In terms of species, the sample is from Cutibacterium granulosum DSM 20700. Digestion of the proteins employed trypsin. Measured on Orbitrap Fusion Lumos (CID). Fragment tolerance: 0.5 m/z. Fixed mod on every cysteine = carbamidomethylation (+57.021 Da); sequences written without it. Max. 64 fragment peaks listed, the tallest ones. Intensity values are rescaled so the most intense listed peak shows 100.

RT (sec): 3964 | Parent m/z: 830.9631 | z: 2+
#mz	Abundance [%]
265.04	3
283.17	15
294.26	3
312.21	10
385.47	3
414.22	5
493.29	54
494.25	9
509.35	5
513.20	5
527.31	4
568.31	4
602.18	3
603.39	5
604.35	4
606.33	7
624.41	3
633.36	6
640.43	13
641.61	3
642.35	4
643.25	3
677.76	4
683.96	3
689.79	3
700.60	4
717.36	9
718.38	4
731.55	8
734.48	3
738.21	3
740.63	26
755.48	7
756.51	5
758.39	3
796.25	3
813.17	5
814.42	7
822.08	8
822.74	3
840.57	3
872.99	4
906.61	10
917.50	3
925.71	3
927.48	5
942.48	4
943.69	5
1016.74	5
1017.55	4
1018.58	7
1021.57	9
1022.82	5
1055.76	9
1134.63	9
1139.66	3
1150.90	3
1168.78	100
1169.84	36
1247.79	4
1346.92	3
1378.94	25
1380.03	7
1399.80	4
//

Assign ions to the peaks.
283.17 → y2 +TY
493.29 → y4 +PI
606.33 → y5 +L
734.48 → y6 +K
906.61 → y8 +GD
1021.57 → y9 +D
1134.63 → y10 +I
1346.92 → y12 +VL
414.22 → b4
527.31 → b5 +L
640.43 → b6 +I
755.48 → b7 +D
927.48 → b9 +GD
1055.76 → b10 +K
1168.78 → b11 +L
1378.94 → b13 +PI
740.63 → b14 2+ +T
509.35 → b5-H2O
731.55 → b14-H2O 2+
822.08 → precursor-H2O 2+
494.25 → y4 isotope
641.61 → b6 isotope
1169.84 → b11 isotope
1380.03 → b13 isotope

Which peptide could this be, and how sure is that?
SVQVLIDGDKLPITY
P(correct): 0.99

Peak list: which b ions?
b4, b5, b6, b7, b9, b10, b11, b13 and b14.

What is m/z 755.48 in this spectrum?
The annotation at m/z 755.48 is b7, which stands for the first 7 residues (SVQVLID), charge 1+.

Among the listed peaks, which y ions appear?
y2, y4, y5, y6, y8, y9, y10 and y12.

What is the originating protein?
Triosephosphate isomerase (tpiA, U1GGV1), residues 54 to 68.